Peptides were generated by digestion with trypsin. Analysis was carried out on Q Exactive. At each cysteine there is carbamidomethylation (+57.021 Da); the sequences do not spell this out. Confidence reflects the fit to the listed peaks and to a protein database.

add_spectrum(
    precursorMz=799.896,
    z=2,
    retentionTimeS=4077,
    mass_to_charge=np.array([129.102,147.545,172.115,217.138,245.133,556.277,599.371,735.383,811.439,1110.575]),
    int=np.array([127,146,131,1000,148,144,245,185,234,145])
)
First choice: MIEDGEIHATINQK [0.60]
Assignments: {"811.44": "y7", "1110.58": "y10", "245.13": "b2", "129.10": "y1-H2O", "217.14": "a2"}